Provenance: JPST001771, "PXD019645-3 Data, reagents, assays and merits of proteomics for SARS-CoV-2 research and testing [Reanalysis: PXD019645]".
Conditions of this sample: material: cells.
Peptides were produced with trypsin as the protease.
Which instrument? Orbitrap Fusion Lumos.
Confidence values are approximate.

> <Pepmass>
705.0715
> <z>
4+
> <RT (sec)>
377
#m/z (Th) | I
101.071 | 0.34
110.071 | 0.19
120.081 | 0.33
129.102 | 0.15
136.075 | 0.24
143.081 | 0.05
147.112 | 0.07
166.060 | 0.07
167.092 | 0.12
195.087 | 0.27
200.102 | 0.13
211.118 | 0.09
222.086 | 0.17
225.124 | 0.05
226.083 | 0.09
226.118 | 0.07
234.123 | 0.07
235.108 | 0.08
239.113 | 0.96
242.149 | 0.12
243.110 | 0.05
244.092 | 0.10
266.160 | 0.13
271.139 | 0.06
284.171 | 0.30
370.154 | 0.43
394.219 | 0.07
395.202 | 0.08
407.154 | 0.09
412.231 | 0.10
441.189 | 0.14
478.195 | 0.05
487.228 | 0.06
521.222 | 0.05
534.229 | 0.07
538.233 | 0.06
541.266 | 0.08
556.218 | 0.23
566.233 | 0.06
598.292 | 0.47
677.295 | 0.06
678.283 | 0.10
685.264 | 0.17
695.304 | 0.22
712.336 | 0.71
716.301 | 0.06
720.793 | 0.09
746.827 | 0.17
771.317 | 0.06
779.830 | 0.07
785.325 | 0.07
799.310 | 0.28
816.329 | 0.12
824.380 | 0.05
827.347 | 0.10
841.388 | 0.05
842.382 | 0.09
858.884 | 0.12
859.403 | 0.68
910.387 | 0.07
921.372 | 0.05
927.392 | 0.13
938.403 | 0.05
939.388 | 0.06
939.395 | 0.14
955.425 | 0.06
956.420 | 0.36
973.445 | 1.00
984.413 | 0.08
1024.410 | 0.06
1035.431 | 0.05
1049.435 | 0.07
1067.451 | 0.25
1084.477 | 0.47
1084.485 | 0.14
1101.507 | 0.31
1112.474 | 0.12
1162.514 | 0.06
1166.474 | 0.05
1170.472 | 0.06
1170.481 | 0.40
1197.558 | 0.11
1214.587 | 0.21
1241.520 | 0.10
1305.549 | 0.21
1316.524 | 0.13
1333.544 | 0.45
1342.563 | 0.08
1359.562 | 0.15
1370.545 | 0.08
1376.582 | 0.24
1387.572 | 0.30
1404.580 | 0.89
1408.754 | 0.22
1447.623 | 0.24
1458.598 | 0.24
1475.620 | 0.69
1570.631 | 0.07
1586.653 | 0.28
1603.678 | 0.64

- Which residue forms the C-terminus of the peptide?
  Lysine, symbol K.

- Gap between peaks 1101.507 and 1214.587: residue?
  Observed difference: 113.080. Matching residue: leucine or isoleucine (L/I). Residue mass: 113.084.

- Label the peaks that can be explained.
  147.112 y1 +K | 284.171 y2 +H | 412.231 y3 +Q | 541.266 y4 +E | 271.139 y4²⁺ | 598.292 y5 +G | 200.102 y5³⁺ | 712.336 y6 +N | 859.403 y7 +F | 973.445 y8 +N | 487.228 y8²⁺ | 1101.507 y9 +Q | 1214.587 y10 +L | 239.113 b2 +TH | 370.154 b3 +M | 441.189 b4 +A | 556.218 b5 +D | 685.264 b6 +E | 799.310 b7 +N | 927.392 b8 +K | 521.222 b9²⁺ +N | 1170.481 b10 +E | 1333.544 b11 +Y | 1404.580 b12 +A | 1475.620 b13 +A | 1603.678 b14 +Q | 858.884 b15²⁺ +L | 129.102 y1-H2O | 266.160 y2-H2O | 394.219 y3-H2O | 395.202 y3-NH3 | 695.304 y6-NH3 | 841.388 y7-H2O | 842.382 y7-NH3 | 956.420 y8-NH3 | 1084.477 y9-NH3 | 1197.558 y10-NH3 | 1024.410 b9-NH3 | 1316.524 b11-NH3 | 1458.598 b13-NH3 | 1586.653 b14-NH3 | 211.118 a2 | 1305.549 a11 | 1376.582 a12 | 1447.623 a13 | 143.081 internal AA | 226.083 internal EN-H2O | 235.108 internal YA | 242.149 internal QL | 243.110 internal QN | 244.092 internal EN | 407.154 internal NEY | 478.195 internal NEYA | 101.071 Imm-Q | 110.071 Imm-H | 120.081 Imm-F | 136.075 Imm-Y

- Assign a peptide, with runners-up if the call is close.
  #1 THMADENKNEYAAQLQNFNGEQHK, 99%

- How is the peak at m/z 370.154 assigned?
  It is b3 at m/z 370.154: the first 3 residues (THM), charge 1+.

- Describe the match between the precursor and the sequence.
  The deviation from the calculated m/z of 705.0716 is -0.1 ppm.

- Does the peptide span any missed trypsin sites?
  The number of missed sites is 1: after K8.